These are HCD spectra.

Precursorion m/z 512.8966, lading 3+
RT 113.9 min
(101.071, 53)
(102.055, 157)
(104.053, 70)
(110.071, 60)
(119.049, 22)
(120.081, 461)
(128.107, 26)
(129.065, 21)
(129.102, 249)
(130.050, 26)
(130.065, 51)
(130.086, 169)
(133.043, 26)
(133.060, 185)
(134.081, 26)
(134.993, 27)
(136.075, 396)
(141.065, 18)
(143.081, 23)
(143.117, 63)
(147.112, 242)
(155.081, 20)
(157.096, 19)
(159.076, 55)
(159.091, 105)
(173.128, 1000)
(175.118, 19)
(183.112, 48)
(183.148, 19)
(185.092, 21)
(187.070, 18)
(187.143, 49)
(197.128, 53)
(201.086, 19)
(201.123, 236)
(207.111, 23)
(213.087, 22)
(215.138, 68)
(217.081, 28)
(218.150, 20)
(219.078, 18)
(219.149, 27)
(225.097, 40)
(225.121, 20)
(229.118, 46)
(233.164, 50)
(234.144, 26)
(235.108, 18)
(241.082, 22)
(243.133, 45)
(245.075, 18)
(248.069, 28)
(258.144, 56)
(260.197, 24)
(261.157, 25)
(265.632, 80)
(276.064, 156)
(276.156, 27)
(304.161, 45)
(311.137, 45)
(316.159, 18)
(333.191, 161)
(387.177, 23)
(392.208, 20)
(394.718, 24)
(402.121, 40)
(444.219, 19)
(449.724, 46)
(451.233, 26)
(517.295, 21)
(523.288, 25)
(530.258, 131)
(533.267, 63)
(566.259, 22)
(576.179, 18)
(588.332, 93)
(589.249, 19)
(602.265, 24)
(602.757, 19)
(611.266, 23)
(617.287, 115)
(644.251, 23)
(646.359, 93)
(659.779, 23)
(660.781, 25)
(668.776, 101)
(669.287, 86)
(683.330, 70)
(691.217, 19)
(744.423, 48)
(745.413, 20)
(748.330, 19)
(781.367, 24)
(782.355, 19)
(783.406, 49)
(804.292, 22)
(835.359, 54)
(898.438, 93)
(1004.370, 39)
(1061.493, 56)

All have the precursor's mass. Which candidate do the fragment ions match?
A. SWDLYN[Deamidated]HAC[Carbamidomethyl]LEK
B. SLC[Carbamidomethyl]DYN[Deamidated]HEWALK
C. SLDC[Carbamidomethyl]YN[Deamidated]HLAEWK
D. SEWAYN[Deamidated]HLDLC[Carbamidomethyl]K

Candidate C. Matched b and y ion counts: 2 for A, 10 for B, 13 for C and 2 for D.

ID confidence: 99%
Marked peaks:
* 102.055 = imm(E)
* 110.071 = imm(H)
* 129.102 = y1-H2O
* 130.086 = y1-NH3
* 133.043 = imm(C(cam))
* 136.075 = imm(Y)
* 147.112 = y1
* 159.091 = imm(W)
* 173.128 = a2
* 183.112 = b2-H2O
* 201.086 = internal AE
* 201.123 = b2
* 229.118 = internal LD
* 248.069 = internal DC[Carbamidomethyl]-CO
* 276.064 = internal DC[Carbamidomethyl]
* 333.191 = y2
* 392.208 = y6++
* 444.219 = y3-H2O
* 449.724 = y7++
* 533.267 = y4
* 602.265 = y9-H2O++
* 602.757 = b10++
* 611.266 = y9++
* 646.359 = y5
* 659.779 = y10-H2O++
* 668.776 = y10++
* 783.406 = y6
* 898.438 = y7
* 1061.493 = y8